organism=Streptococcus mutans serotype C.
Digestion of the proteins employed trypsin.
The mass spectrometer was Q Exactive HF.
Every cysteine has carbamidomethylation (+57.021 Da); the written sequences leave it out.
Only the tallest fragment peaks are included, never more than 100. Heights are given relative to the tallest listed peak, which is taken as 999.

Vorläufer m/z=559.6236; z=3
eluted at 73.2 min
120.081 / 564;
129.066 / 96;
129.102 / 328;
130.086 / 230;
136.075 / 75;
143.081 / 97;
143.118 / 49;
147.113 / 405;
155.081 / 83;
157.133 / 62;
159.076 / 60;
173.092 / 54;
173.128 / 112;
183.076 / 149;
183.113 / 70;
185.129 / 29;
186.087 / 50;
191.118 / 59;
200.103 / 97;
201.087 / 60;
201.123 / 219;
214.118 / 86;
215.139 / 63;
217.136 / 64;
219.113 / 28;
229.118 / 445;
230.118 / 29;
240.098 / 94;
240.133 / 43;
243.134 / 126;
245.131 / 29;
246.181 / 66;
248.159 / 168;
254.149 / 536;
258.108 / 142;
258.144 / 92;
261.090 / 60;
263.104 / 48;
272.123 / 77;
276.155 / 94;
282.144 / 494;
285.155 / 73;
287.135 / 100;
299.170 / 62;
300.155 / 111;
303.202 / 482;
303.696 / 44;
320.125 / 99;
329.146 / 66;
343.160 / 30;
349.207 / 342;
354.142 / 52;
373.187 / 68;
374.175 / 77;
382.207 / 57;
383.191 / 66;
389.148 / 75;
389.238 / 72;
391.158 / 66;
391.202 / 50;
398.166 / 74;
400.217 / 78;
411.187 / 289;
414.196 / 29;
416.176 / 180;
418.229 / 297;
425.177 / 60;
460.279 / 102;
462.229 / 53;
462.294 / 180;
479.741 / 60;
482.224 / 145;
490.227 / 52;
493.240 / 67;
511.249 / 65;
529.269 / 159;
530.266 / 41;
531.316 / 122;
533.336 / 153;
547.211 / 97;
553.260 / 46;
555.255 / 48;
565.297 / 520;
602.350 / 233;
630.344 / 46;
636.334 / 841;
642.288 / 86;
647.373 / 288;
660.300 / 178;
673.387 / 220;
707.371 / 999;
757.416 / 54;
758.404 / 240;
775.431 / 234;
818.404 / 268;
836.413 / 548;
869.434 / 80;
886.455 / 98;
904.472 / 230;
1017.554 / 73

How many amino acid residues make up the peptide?
15 residues in total.

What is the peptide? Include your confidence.
ISAQEMLEQNALTTK (confidence 0.99)

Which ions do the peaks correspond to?
129.10 -> y1-H2O | 130.09 -> y1-NH3 | 147.11 -> y1 | 173.13 -> a2 | 183.11 -> b2-H2O | 201.12 -> b2 | 248.16 -> y2 | 254.15 -> b3-H2O | 287.14 -> internal-SAQ | 299.17 -> internal-NAL | 329.15 -> internal-AQE | 349.21 -> y3 | 374.18 -> internal-EML | 382.21 -> b4-H2O | 383.19 -> b4-NH3 | 389.15 -> internal-QEM | 400.22 -> b4 | 416.18 -> internal-SAQE | 462.29 -> y4 | 511.25 -> b5-H2O | 630.34 -> y6-NH3 | 642.29 -> b6-H2O | 647.37 -> y6 | 660.30 -> b6 | 757.42 -> y7-H2O | 758.40 -> y7-NH3 | 775.43 -> y7 | 886.46 -> y8-H2O | 904.47 -> y8 | 1017.55 -> y9

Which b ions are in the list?
b2, b4 and b6.

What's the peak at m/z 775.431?
Peak at m/z 775.431, assigned y7: the last 7 residues (QNALTTK), charge 1+.

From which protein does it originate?
RNA-binding protein KhpB (khpB, A0AAX1K0E5), residues 122 to 136.